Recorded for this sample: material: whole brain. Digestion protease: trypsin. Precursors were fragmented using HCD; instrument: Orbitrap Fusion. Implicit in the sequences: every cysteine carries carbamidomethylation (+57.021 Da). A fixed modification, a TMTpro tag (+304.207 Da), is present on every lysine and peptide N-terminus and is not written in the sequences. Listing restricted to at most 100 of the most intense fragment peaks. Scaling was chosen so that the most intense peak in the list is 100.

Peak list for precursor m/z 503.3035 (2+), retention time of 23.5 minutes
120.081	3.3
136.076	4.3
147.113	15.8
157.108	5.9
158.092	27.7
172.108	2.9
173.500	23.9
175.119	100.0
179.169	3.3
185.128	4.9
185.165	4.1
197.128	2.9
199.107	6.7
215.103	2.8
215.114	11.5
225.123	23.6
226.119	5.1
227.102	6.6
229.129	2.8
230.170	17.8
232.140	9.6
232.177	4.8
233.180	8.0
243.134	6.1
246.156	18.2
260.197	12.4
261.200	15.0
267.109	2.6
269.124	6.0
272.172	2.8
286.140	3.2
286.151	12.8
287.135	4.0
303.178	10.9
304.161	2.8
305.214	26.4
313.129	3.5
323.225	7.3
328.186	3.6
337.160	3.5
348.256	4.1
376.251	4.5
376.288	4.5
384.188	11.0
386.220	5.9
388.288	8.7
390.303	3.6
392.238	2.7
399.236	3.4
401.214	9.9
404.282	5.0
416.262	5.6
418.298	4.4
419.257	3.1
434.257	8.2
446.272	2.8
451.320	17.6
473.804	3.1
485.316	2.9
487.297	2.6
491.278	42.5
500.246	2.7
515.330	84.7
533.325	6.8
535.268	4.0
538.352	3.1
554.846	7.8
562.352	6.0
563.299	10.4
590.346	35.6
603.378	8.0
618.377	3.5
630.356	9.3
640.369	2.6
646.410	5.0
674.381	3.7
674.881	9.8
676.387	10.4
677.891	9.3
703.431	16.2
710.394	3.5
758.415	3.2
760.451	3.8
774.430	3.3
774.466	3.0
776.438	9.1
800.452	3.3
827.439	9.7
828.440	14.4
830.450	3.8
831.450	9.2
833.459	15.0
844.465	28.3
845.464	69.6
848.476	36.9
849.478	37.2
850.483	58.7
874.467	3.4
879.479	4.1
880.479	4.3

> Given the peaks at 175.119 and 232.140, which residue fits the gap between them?
The observed gap, 57.021, agrees with the residue mass of glycine (G), 57.021.

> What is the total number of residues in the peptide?
7 amino acid residues.

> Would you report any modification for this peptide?
None.

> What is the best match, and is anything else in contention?
- ADVIAGR, probability 98%

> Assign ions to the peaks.
157.108	y1-H2O
158.092	y1-NH3
175.119	y1
215.114	y2-NH3
232.140	y2
286.151	y3-NH3
303.178	y3
305.214	cleaved tag
328.186	internal DVI
348.256	a1
376.251	b1
399.236	y4-NH3
416.262	y4
491.278	b2
515.330	y5
562.352	a3
590.346	b3
630.356	y6
703.431	b4
774.466	b5

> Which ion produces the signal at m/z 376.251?
For m/z 376.251, the assignment is b1: the first residue (A), charge 1+.

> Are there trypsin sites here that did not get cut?
Zero missed sites.

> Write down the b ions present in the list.
b1, b2, b3, b4 and b5.